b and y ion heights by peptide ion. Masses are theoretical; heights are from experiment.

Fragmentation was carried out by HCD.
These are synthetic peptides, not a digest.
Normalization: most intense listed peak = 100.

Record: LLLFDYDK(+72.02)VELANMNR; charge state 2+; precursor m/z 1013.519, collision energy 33
[175.12,88] = y1
[227.18,100] = b2
[534.25,29] = y4
[605.28,35] = y5
[718.37,32] = y6
[847.41,63] = y7
[869.44,80] = b14 2+
[946.48,46] = y8
[1146.59,38] = y9
[1261.62,62] = y10
[1424.68,42] = y11
[1539.71,47] = y12
[1686.78,33] = y13

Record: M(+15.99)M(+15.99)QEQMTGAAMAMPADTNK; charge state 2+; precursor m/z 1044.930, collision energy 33
[147.11,12] = y1
[261.16,12] = y2
[295.08,25] = b2
[362.20,14] = y3
[423.14,8] = b3
[548.27,6] = y5
[552.18,9] = b4
[645.32,100] = y6
[776.36,25] = y7
[847.40,11] = y8
[978.44,10] = y9
[1049.48,12] = y10
[1177.53,11] = y12
[1278.58,10] = y13
[1409.62,8] = y14

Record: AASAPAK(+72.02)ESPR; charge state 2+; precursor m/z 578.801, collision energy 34
[143.08,13] = b2
[175.12,13] = y1
[230.11,14] = b3
[272.17,6] = y2
[359.20,7] = y3
[428.73,56] = y7 2+
[464.25,8] = y8 2+
[488.25,9] = y4
[688.36,11] = y5
[759.40,15] = y6
[856.45,100] = y7
[927.49,9] = y8
[1014.52,15] = y9

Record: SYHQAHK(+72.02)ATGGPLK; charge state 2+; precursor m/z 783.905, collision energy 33
[357.25,35] = y3
[388.16,95] = b3
[516.22,39] = b4
[572.34,53] = y6
[587.26,43] = b5
[605.78,62] = b11 2+
[643.38,60] = y7
[658.86,81] = y12 2+
[843.49,54] = y8
[924.43,36] = b7
[980.55,72] = y9
[1051.59,100] = y10
[1179.65,79] = y11
[1210.56,37] = b11
[1316.71,46] = y12

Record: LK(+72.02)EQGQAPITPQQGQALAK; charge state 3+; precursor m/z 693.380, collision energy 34
[147.11,23] = y1
[218.15,14] = y2
[286.16,2] = b4 2+
[294.18,10] = y6 2+
[314.21,20] = b2
[314.67,4] = b5 2+
[331.23,10] = y3
[378.70,8] = b6 2+
[402.27,6] = y4
[414.22,12] = b7 2+
[443.25,9] = b3
[462.74,4] = b8 2+
[470.76,46] = y9 2+
[521.29,9] = y10 2+
[571.31,9] = b4
[587.35,22] = y6
[626.36,4] = y12 2+
[628.33,6] = b5
[715.41,22] = y7
[756.39,17] = b6
[827.43,50] = b7
[843.47,7] = y8
[924.48,3] = b8
[940.52,100] = y9
[1037.56,4] = b9
[1041.57,31] = y10
[1154.65,3] = y11
[1251.71,13] = y12

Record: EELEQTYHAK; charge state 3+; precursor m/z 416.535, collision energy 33
[147.11,32] = y1
[178.11,3] = y3 2+
[218.15,60] = y2
[259.09,20] = b2
[259.64,9] = y4 2+
[310.16,17] = y5 2+
[355.21,100] = y3
[374.19,3] = y6 2+
[438.71,2] = y7 2+
[495.26,1] = y8 2+
[518.27,53] = y4
[619.32,76] = y5
[747.38,29] = y6
[876.42,28] = y7

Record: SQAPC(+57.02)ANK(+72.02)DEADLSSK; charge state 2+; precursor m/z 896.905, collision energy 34
[147.11,17] = y1
[216.10,100] = b2
[234.14,32] = y2
[287.14,35] = b3
[321.18,22] = y3
[434.26,20] = y4
[864.39,36] = y8
[1064.51,21] = y9
[1178.55,33] = y10
[1249.59,24] = y11

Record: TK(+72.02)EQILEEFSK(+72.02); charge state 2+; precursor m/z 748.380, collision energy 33
[219.13,6] = y1
[302.17,98] = b2
[431.21,41] = b3
[559.27,19] = b4
[672.36,10] = b5
[697.86,6] = y10 2+
[711.32,43] = y5
[824.40,64] = y6
[937.49,39] = y7
[1065.55,23] = y8
[1194.59,100] = y9

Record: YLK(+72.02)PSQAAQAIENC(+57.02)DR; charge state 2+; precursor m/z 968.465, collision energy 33
[175.12,41] = y1
[277.15,22] = b2
[290.15,5] = y2
[477.27,100] = b3

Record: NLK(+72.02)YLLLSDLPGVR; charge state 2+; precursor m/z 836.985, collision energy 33
[175.12,20] = y1
[228.13,10] = b2
[274.19,1] = y2
[331.21,4] = y3
[428.25,100] = b3
[541.35,80] = y5
[591.31,14] = b4
[656.37,18] = y6
[704.40,9] = b5
[743.40,48] = y7
[817.48,4] = b6
[856.49,59] = y8
[969.57,62] = y9
[1082.66,57] = y10
[1245.71,85] = b10
[1245.72,85] = y11
[1445.84,16] = y12

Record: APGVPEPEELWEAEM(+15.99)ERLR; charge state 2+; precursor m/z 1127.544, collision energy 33
[169.10,7] = b2
[175.12,22] = y1
[226.12,18] = b3
[288.20,100] = y2
[1334.63,11] = b12

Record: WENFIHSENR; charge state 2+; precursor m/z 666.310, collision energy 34
[175.12,81] = y1
[289.16,25] = y2
[316.13,30] = b2
[321.65,11] = y5 2+
[378.19,4] = y6 2+
[418.20,11] = y3
[430.17,26] = b3
[451.73,3] = y7 2+
[505.24,44] = y4
[508.75,7] = y8 2+
[573.27,8] = y9 2+
[577.24,8] = b4
[642.30,100] = y5
[690.32,3] = b5
[755.38,46] = y6
[827.38,3] = b6
[902.45,29] = y7
[914.42,4] = b7
[1016.49,59] = y8
[1145.53,23] = y9
[1157.50,8] = b9

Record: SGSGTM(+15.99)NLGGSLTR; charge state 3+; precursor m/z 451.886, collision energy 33
[145.06,12] = b2
[175.12,20] = y1
[232.09,3] = b3
[276.17,5] = y2
[389.25,10] = y3
[390.16,3] = b5
[476.28,8] = y4
[533.30,19] = y5
[537.20,4] = b6
[590.33,100] = y6
[651.24,6] = b7
[703.41,11] = y7
[817.45,5] = y8

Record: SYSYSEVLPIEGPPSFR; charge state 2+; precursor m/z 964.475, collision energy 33
[175.12,15] = y1
[251.10,19] = b2
[338.13,12] = b3
[506.27,3] = y4
[588.23,3] = b5
[603.32,8] = y5
[660.35,35] = y6
[789.39,7] = y7
[902.47,3] = y8
[999.53,100] = y9
[1112.61,29] = y10
[1211.68,9] = y11
[1340.72,3] = y12
[1427.75,8] = y13